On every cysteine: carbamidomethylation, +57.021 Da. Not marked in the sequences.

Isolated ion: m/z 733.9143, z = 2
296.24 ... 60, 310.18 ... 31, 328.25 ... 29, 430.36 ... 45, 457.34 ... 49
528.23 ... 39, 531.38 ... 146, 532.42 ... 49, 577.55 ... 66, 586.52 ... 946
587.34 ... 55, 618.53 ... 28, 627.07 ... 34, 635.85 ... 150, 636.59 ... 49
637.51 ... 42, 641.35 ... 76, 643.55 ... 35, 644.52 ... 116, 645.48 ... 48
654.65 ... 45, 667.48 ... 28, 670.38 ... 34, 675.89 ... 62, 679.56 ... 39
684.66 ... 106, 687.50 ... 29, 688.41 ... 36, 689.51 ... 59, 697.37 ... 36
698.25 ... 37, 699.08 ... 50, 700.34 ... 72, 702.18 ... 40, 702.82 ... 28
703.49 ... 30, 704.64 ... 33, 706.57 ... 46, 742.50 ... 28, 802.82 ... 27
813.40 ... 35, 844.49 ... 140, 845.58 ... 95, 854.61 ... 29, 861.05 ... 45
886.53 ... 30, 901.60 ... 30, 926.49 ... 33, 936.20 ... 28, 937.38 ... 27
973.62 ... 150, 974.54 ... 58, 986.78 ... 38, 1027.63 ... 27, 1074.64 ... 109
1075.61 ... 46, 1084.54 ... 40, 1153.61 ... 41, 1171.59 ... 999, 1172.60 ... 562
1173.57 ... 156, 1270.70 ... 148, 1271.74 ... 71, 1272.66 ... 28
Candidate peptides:
1. VPVPTEEALTALAR [99%]
Mods: none; Formula: C65H111N17O21; Calculated monoisotopic mass: 1465.8140 Da; Error: +0.0 ppm; Share of listed intensity explained: 69%; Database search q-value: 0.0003; Measured neutral mass: 1465.814 Da
Peak labels: 1171.59 (y11), 586.52 (y11^2), 1172.60 (y11 isotope), 973.62 (y9), 635.85 (y12^2), 1270.70 (y12), 531.38 (y5), 844.49 (y8), 644.52 (y6), 1074.64 (y10), 684.66 (y13^2), 845.58 (y8 isotope), 1271.74 (y12 isotope), 296.24 (b3), 974.54 (y9 isotope), 532.42 (y5 isotope), 645.48 (y6 isotope), 1075.61 (y10 isotope), 430.36 (y4), 1153.61 (y11-H2O)

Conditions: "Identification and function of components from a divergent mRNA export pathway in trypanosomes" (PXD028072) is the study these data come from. Species of origin: Trypanosoma cruzi Dm28c. Peptides were produced with trypsin as the protease. Source instrument: LTQ Orbitrap XL ETD. Fragment m/z values are accurate only to about 0.5.